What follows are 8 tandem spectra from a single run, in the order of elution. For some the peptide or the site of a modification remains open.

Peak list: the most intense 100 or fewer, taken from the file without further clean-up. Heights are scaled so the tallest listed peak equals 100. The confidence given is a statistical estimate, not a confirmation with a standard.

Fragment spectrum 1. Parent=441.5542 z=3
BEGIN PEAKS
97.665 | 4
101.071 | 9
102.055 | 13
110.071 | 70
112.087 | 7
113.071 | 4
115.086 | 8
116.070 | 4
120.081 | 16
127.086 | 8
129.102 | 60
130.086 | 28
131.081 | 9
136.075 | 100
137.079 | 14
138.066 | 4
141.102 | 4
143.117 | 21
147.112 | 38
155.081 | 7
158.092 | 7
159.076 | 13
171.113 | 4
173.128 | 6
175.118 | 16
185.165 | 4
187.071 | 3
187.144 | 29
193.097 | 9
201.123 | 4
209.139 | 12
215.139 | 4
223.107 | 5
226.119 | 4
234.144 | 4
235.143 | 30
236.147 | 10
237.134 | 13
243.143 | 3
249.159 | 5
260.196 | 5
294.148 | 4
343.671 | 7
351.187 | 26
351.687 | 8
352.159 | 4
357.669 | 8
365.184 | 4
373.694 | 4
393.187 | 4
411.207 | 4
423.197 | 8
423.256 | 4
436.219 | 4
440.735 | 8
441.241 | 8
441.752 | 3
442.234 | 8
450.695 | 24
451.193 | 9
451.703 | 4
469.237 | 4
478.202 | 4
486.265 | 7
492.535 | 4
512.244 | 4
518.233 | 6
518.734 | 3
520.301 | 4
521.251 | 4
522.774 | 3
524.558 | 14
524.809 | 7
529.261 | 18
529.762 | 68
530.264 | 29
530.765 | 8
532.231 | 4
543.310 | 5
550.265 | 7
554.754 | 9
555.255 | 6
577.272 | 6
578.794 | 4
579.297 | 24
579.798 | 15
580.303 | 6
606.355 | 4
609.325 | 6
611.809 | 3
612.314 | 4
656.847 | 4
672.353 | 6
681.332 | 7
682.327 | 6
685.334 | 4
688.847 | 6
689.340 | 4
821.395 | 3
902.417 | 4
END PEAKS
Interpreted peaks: 110.071 [H immonium], 129.102 [y1-H2O], 130.086 [y1-NH3], 136.075 [Y immonium], 137.079 [Y immonium isotope], 147.112 [y1], 209.139 [a2], 226.119 [int(APG)], 237.134 [b2], 260.196 [y2], 352.159 [b3], 357.669 [b7++], 365.184 [y6-NH3++], 373.694 [y6++], 393.187 [b8++], 423.197 [b4], 423.256 [y3], 450.695 [b9++], 451.193 [b9++ isotope], 478.202 [int(PGHAD)], 532.231 [b10++], 577.272 [b6], 609.325 [y5]
Proposed sequence: HVDAPGHADYIK (firm, 99%)
Bond coverage: 9 of 11
Peptide ends: one end was not made by the enzyme

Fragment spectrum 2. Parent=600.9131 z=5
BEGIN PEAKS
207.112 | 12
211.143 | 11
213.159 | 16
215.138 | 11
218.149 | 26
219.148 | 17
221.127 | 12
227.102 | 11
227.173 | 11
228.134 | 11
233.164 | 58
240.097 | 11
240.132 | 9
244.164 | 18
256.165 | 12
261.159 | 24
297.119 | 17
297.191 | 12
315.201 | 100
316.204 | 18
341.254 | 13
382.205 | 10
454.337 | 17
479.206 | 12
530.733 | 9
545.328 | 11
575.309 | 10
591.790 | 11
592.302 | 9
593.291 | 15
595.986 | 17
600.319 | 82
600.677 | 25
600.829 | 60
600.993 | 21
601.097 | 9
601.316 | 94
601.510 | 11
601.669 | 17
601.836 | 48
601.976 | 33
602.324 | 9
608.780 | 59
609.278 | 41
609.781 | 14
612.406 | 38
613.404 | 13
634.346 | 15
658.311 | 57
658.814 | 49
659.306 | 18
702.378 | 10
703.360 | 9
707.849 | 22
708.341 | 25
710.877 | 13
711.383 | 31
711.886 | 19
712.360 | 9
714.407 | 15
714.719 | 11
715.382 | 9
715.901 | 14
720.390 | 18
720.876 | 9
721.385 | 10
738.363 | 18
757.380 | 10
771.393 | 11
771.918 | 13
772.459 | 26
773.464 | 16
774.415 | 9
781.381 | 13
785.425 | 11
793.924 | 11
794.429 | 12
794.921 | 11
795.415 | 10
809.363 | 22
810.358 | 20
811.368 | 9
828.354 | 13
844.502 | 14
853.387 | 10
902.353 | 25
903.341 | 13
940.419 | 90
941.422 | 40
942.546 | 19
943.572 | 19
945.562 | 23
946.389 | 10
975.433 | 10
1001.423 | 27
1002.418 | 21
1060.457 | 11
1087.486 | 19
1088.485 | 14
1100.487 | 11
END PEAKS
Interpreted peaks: 211.143 [b2-NH3], 218.149 [y2], 240.132 [int(APA)], 256.165 [int(VVG)], 297.191 [y3-H2O], 315.201 [y3], 316.204 [y3 isotope], 341.254 [b3], 454.337 [b4], 530.733 [y9++], 593.291 [y5], 608.780 [y11++], 609.278 [y11++ isotope], 609.781 [y11++ 2nd isotope], 612.406 [b6], 613.404 [b6 isotope], 634.346 [b12++], 658.311 [y12++], 658.814 [y12++ isotope], 707.849 [y13++], 711.383 [b14-H2O++], 711.886 [b14-H2O++ isotope], 720.390 [b14++], 781.381 [y14++], 793.924 [b15++], 794.429 [b15++ isotope], 809.363 [y7], 1060.457 [y9]
Proposed sequence: KVIISAPAKN[Deamidated]EDATFVVGVNHTDYDPAK (good, 85%) or none of these (speculative, 15%)
Bond coverage: 13 of 27

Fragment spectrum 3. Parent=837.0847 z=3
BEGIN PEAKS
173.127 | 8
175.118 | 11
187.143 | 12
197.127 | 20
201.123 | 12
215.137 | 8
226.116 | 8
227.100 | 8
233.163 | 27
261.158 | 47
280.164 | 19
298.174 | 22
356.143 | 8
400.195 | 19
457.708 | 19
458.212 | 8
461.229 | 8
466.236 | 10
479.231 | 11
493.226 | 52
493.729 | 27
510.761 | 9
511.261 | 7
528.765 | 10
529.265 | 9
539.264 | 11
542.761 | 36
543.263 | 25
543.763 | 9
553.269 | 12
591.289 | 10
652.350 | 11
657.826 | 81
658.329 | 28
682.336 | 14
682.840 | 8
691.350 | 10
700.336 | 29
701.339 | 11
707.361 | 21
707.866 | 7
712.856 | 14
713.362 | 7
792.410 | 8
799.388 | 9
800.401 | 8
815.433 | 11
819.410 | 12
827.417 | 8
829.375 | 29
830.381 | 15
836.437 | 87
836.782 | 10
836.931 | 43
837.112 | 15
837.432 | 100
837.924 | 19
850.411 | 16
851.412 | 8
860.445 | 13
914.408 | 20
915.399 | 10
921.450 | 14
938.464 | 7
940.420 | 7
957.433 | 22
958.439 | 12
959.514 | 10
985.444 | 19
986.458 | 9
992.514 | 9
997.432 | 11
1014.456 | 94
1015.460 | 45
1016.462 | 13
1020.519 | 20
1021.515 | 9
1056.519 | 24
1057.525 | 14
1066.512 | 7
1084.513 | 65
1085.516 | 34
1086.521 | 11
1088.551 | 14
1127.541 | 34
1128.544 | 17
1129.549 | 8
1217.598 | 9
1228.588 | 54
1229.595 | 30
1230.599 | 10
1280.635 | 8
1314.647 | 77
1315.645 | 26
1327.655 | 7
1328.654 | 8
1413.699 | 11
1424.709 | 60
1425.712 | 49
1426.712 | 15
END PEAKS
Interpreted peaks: 173.127 [int(VT-CO)], 175.118 [y1], 187.143 [int(TL-CO)], 197.127 [int(VP)], 201.123 [int(VT)], 215.137 [int(TL)], 280.164 [int(PVT-H2O)], 298.174 [int(PVT)], 400.195 [b7++], 457.708 [b8++], 458.212 [b8++ isotope], 466.236 [y4], 493.226 [b9++], 493.729 [b9++ isotope], 539.264 [b5], 542.761 [b10++], 543.263 [b10++ isotope], 543.763 [b10++ 2nd isotope], 553.269 [y5], 591.289 [b11++], 652.350 [b6], 691.350 [b13++], 700.336 [y6], 701.339 [y6 isotope], 712.856 [y13++], 713.362 [y13++ isotope], 799.388 [b7], 829.375 [y7], 830.381 [y7 isotope], 850.411 [b8-CH4SO], 851.412 [b8-CH4SO isotope], 914.408 [b8], 921.450 [b9-CH4SO], 940.420 [y8-NH3], 957.433 [y8], 958.439 [y8 isotope], 985.444 [b9], 997.432 [y9-NH3], 1014.456 [y9], 1015.460 [y9 isotope], 1016.462 [y9 2nd isotope], 1020.519 [b10-CH4SO], 1021.515 [b10-CH4SO isotope], 1056.519 [a10], 1057.525 [a10 isotope], 1066.512 [b10-H2O], 1084.513 [b10], 1085.516 [b10 isotope], 1086.521 [b10 2nd isotope], 1127.541 [y10], 1128.544 [y10 isotope], 1129.549 [y10 2nd isotope], 1228.588 [y11], 1229.595 [y11 isotope], 1230.599 [y11 2nd isotope], 1280.635 [b12], 1327.655 [y12], 1328.654 [y12 isotope], 1424.709 [y13], 1425.712 [y13 isotope], 1426.712 [y13 2nd isotope]
Proposed sequence: SGRTHLM[Oxidation]DAVPVTLGQEFSGYAR picked at isotope +1 (firm, 99%)
Bond coverage: 16 of 22

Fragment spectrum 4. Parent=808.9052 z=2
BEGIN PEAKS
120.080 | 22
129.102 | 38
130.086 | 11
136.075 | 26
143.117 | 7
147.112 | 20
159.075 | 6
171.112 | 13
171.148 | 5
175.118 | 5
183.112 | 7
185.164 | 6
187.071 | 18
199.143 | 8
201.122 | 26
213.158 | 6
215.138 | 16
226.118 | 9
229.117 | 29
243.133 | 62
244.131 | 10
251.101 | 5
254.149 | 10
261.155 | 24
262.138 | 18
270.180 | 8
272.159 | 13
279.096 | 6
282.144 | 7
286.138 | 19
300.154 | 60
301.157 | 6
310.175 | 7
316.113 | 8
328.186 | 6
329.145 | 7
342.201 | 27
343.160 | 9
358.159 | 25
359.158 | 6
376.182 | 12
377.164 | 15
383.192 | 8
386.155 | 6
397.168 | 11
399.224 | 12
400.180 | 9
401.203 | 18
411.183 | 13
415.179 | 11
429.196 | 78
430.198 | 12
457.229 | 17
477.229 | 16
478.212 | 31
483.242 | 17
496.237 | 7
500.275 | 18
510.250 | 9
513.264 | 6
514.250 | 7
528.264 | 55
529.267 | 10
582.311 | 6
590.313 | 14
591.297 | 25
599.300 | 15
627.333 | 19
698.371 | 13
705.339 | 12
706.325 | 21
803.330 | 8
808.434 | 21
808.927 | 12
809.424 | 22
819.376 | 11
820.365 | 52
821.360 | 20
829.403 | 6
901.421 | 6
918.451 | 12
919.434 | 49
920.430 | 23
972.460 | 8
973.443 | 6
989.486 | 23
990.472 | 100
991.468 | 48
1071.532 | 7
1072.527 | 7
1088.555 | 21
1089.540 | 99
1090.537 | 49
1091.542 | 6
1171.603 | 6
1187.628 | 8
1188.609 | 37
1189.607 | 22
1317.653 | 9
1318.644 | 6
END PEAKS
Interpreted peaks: 129.102 [y1-H2O], 130.086 [y1-NH3], 143.117 [int(VA-CO)], 147.112 [y1], 159.075 [a2], 171.112 [int(VA)], 171.148 [int(VV-CO)], 187.071 [b2], 199.143 [int(VV)], 201.122 [int(DL-CO)], 215.138 [int(LT)], 229.117 [int(DL)], 243.133 [int(LE)], 244.131 [y2-H2O], 262.138 [y2], 270.180 [int(VVA)], 272.159 [a3], 282.144 [b3-H2O], 300.154 [b3], 301.157 [b3 isotope], 310.175 [int(EVV-H2O)], 328.186 [int(EVV)], 329.145 [int(VND)], 342.201 [int(LEV)], 343.160 [int(NDL)], 358.159 [int(DLE)], 377.164 [y3], 399.224 [int(EVVA)], 400.180 [int(AVND)], 401.203 [a4], 411.183 [b4-H2O], 429.196 [b4], 430.198 [b4 isotope], 457.229 [int(DLEV)], 478.212 [y4], 510.250 [b5-H2O], 528.264 [b5], 529.267 [b5 isotope], 591.297 [y5], 627.333 [b6], 698.371 [b7], 706.325 [y6], 820.365 [y7], 901.421 [y8-H2O], 919.434 [y8], 920.430 [y8 isotope], 972.460 [y9-H2O], 973.443 [y9-NH3], 990.472 [y9], 991.468 [y9 isotope], 1071.532 [y10-H2O], 1072.527 [y10-H2O isotope], 1089.540 [y10], 1090.537 [y10 isotope], 1091.542 [y10 2nd isotope], 1188.609 [y11], 1189.607 [y11 isotope], 1317.653 [y12]
Proposed sequence: ADLEVVAVNDLTDN[Deamidated]K (tentative, 40%) or ADIEVVAVNDLTDN[Deamidated]K (tentative, 40%) or ADLEVVAVN[Deamidated]DLTDNK (speculative, 10%)

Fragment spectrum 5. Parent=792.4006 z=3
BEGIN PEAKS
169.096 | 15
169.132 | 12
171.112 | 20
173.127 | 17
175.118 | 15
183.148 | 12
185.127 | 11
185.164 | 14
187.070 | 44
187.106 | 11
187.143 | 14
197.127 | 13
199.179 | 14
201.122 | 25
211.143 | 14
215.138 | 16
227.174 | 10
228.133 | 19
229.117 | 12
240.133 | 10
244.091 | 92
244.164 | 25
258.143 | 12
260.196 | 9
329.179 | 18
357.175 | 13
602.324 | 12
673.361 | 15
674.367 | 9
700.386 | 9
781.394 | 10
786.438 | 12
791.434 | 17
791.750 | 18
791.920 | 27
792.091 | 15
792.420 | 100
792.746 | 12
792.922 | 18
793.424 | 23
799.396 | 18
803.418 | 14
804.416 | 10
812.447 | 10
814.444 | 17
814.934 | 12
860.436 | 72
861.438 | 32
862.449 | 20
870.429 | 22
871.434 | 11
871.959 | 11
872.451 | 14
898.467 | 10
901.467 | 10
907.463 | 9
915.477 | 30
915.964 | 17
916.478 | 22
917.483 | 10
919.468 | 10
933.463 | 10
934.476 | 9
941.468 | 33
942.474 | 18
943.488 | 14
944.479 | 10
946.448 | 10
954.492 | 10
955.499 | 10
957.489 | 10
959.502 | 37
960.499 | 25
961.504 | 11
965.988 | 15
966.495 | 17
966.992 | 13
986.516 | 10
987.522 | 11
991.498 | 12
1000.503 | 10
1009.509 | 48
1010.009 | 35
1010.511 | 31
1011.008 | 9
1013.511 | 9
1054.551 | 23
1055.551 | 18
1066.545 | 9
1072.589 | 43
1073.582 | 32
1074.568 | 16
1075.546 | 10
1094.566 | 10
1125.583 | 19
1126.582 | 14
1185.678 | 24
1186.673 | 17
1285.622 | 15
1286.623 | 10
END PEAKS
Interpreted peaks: 187.070 [b2], 240.133 [int(GLS-H2O)], 244.091 [b3], 244.164 [y2], 258.143 [int(GLS)], 329.179 [a4], 357.175 [b4], 700.386 [y13++], 803.418 [y7], 804.416 [y7 isotope], 814.444 [y15++], 860.436 [y8], 861.438 [y8 isotope], 862.449 [y8 2nd isotope], 871.959 [y16++], 915.477 [y17++], 957.489 [y18-NH3++], 959.502 [y9], 960.499 [y9 isotope], 961.504 [y9 2nd isotope], 965.988 [y18++], 966.495 [y18++ isotope], 966.992 [y18++ 2nd isotope], 991.498 [b20-H2O++], 1000.503 [b20++], 1009.509 [y19++], 1010.009 [y19++ isotope], 1010.511 [y19++ 2nd isotope], 1011.008 [y19++ 3rd isotope], 1072.589 [y10], 1094.566 [y21++], 1185.678 [y11], 1186.673 [y11 isotope]
Proposed sequence: DAGLSTSDIDDVILVGGQSRMPK picked at isotope +1 (firm, 99%)
Bond coverage: 15 of 22

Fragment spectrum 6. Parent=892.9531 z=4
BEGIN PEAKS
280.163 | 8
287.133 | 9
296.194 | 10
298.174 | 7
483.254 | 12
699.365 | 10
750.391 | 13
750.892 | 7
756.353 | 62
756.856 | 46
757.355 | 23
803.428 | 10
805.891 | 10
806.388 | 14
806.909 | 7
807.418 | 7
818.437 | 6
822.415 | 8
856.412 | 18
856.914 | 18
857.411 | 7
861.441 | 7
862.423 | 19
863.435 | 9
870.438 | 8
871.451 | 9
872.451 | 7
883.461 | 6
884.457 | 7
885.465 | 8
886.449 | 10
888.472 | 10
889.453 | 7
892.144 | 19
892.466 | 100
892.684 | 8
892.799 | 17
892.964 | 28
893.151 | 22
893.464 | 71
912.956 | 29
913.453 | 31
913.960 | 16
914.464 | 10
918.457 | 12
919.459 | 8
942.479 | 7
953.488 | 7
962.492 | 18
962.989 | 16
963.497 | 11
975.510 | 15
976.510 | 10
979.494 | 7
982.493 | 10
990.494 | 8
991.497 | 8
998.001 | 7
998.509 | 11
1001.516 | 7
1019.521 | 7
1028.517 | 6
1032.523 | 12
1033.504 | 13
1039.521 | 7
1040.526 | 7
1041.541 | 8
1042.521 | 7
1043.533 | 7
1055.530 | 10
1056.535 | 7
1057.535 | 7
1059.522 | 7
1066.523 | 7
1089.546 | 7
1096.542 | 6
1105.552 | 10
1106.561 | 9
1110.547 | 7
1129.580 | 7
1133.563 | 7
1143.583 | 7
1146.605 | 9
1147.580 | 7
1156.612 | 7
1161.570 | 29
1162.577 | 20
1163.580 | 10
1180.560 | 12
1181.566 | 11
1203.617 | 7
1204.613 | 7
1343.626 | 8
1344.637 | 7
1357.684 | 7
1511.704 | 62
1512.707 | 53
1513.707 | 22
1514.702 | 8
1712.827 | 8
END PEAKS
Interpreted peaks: 280.163 [int(PVT-H2O)], 287.133 [int(TNA)], 296.194 [b3-NH3], 298.174 [int(PVT)], 483.254 [int(PVTNA)], 699.365 [b7], 756.353 [y13++], 756.856 [y13++ isotope], 757.355 [y13++ 2nd isotope], 803.428 [y7], 805.891 [y14++], 806.388 [y14++ isotope], 822.415 [b16++], 856.412 [y15++], 856.914 [y15++ isotope], 857.411 [y15++ 2nd isotope], 862.423 [b8], 912.956 [y16++], 913.453 [y16++ isotope], 913.960 [y16++ 2nd isotope], 914.464 [y16++ 3rd isotope], 918.457 [y8], 919.459 [y8 isotope], 953.488 [y17-H2O++], 962.492 [y17++], 962.989 [y17++ isotope], 963.497 [y17++ 2nd isotope], 975.510 [b9], 976.510 [b9 isotope], 1032.523 [b10], 1033.504 [y9], 1096.542 [y20-H2O++], 1105.552 [y20++], 1143.583 [b11-H2O], 1161.570 [b11], 1162.577 [b11 isotope], 1163.580 [b11 2nd isotope], 1180.560 [y10], 1181.566 [y10 isotope], 1203.617 [y22++], 1343.626 [y11], 1344.637 [y11 isotope], 1357.684 [b13], 1511.704 [y13], 1512.707 [y13 isotope], 1513.707 [y13 2nd isotope], 1514.702 [y13 3rd isotope]
Proposed sequence: LKADAEAYLGEPVTNAVITVPAYFN[Deamidated]DAERQATK picked at isotope +2 (good, 90%)
Bond coverage: 16 of 32

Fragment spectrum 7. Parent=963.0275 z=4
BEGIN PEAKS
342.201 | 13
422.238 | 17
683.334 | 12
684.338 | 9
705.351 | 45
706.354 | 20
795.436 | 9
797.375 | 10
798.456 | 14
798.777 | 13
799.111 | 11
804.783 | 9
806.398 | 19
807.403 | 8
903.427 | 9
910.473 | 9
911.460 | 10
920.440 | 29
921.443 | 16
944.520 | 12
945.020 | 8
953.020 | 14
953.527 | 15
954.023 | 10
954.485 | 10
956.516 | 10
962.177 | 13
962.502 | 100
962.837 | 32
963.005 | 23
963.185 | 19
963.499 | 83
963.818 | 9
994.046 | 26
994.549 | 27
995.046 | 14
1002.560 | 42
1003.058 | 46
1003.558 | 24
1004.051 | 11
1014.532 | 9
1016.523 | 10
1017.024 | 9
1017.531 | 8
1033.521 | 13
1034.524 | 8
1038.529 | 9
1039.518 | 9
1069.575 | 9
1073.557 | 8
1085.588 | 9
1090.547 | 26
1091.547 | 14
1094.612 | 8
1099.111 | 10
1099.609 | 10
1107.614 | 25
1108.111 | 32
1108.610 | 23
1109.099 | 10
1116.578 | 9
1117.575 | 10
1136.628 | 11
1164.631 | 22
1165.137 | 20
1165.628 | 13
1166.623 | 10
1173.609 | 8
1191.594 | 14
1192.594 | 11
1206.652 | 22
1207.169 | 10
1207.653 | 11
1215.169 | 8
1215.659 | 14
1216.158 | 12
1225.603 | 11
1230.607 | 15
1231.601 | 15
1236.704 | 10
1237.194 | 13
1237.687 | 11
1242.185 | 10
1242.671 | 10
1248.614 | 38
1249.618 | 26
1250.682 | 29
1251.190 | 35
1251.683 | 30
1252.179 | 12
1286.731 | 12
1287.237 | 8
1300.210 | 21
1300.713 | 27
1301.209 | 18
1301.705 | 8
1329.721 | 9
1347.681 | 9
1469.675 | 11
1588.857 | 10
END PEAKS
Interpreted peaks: 422.238 [y4], 705.351 [y7], 706.354 [y7 isotope], 806.398 [y8], 807.403 [y8 isotope], 920.440 [y9], 921.443 [y9 isotope], 944.520 [b18-NH3++], 945.020 [b18-NH3++ isotope], 953.020 [b18++], 953.527 [b18++ isotope], 954.023 [b18++ 2nd isotope], 994.046 [b19-NH3++], 994.549 [b19-NH3++ isotope], 995.046 [b19-NH3++ 2nd isotope], 1002.560 [b19++], 1003.058 [b19++ isotope], 1003.558 [b19++ 2nd isotope], 1004.051 [b19++ 3rd isotope], 1033.521 [y10], 1034.524 [y10 isotope], 1090.547 [y11], 1091.547 [y11 isotope], 1099.111 [b21-NH3++], 1099.609 [b21-NH3++ isotope], 1107.614 [b21++], 1108.111 [b21++ isotope], 1108.610 [b21++ 2nd isotope], 1164.631 [b23++], 1165.137 [b23++ isotope], 1191.594 [y12], 1192.594 [y12 isotope], 1206.652 [b24-NH3++], 1215.169 [b24++], 1230.607 [y13-H2O], 1231.601 [y13-NH3], 1248.614 [y13], 1249.618 [y13 isotope], 1250.682 [b25++], 1251.190 [b25++ isotope], 1251.683 [b25++ 2nd isotope], 1252.179 [b25++ 3rd isotope], 1300.210 [b26++], 1300.713 [b26++ isotope], 1301.209 [b26++ 2nd isotope], 1301.705 [b26++ 3rd isotope], 1347.681 [y14], 1588.857 [b15-NH3]
Proposed sequence: QIAAGIERVEATLPRLGEVPIGGTAVGTGLNTPADFGAK picked at isotope +2 (good, 90%)
Bond coverage: 14 of 38

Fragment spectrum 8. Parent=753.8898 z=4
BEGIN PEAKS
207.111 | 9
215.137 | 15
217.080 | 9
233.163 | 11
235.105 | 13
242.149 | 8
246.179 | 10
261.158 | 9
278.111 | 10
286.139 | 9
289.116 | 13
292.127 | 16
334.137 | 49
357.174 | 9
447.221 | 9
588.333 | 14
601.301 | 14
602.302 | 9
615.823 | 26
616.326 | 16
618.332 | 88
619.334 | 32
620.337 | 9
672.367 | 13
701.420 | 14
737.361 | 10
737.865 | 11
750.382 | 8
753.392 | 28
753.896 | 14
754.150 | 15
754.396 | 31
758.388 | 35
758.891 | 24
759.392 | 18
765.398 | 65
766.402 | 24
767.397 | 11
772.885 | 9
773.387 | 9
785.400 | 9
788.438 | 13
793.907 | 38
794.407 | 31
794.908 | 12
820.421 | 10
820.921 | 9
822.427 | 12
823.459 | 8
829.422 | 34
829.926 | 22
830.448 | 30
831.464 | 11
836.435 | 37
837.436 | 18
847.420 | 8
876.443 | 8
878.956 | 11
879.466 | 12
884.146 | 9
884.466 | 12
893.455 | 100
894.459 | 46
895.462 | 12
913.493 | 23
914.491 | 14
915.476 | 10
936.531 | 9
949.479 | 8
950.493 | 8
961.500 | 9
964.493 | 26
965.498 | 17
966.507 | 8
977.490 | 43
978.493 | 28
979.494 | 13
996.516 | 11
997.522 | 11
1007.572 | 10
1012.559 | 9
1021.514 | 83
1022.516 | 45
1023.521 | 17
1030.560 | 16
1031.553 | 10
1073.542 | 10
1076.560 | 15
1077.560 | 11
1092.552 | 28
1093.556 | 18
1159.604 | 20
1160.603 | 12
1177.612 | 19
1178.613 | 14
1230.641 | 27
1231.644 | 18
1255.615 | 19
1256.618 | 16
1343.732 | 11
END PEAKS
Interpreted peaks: 207.111 [int(YA-CO)], 235.105 [int(YA)], 242.149 [int(QL)], 278.111 [b2], 286.139 [int(LGD)], 292.127 [int(YAG)], 357.174 [int(ALGD)], 601.301 [y5-NH3], 602.302 [y5-NH3 isotope], 615.823 [b10++], 616.326 [b10++ isotope], 618.332 [y5], 619.334 [y5 isotope], 620.337 [y5 2nd isotope], 672.367 [b11++], 758.388 [b13++], 758.891 [b13++ isotope], 759.392 [b13++ 2nd isotope], 765.398 [y6], 766.402 [y6 isotope], 785.400 [b14-NH3++], 788.438 [b6], 793.907 [b14++], 794.407 [b14++ isotope], 794.908 [b14++ 2nd isotope], 820.421 [b15-H2O++], 820.921 [b15-H2O++ isotope], 829.422 [b15++], 829.926 [b15++ isotope], 836.435 [y7], 837.436 [y7 isotope], 878.956 [b16++], 893.455 [y8], 894.459 [y8 isotope], 895.462 [y8 2nd isotope], 964.493 [y9], 965.498 [y9 isotope], 966.507 [y9 2nd isotope], 1012.559 [b8-H2O], 1021.514 [y10], 1022.516 [y10 isotope], 1023.521 [y10 2nd isotope], 1030.560 [b8], 1092.552 [y11], 1093.556 [y11 isotope], 1159.604 [b9], 1160.603 [b9 isotope], 1230.641 [b10], 1231.644 [b10 isotope], 1255.615 [y12], 1256.618 [y12 isotope], 1343.732 [b11]
Proposed sequence: YNQLLRIEEALGDAAVYAGAGAFPRFQA picked at isotope +1 (firm, 99%)
Bond coverage: 17 of 27

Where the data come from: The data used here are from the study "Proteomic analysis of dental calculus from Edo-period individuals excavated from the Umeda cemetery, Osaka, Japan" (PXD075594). The sample: organism: Homo sapiens; material: dental calculus (archaeological). The sample was digested using trypsin. How were the spectra acquired? On Q Exactive Plus, using HCD.